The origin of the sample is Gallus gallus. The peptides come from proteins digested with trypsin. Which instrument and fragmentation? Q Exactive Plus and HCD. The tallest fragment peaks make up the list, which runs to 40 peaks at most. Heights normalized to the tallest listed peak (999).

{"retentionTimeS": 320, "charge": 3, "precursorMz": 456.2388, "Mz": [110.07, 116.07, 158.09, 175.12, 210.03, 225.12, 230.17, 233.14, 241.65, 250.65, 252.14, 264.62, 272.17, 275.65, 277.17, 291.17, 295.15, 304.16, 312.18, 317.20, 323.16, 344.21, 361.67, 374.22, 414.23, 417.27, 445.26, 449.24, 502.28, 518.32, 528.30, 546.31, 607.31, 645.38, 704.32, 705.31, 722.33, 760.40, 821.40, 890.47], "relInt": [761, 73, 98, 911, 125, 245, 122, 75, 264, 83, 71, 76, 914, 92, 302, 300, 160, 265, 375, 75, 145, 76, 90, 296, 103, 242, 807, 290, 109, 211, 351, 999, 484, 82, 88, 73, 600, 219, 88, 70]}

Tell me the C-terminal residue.
Arginine (R)

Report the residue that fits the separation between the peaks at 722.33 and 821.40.
A difference of 99.07 is observed; it matches valine (V), residue mass 99.07.

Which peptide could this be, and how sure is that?
[TMT6plex]-SGATVDGTHHR (99%)

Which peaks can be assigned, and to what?
H immonium at 110.07; y1-NH3 at 158.09; y1 at 175.12; y3²⁺ at 225.12; whole tag at 230.17; y4²⁺ at 275.65; y2-NH3 at 295.15; y5²⁺ at 304.16; y2 at 312.18; b1 at 317.20; y6²⁺ at 361.67; b2 at 374.22; a3 at 417.27; b3 at 445.26; y3 at 449.24; b4-H2O at 528.30; b4 at 546.31; y5 at 607.31; b5 at 645.38; y6-H2O at 704.32; y6-NH3 at 705.31; y6 at 722.33; b6 at 760.40; y7 at 821.40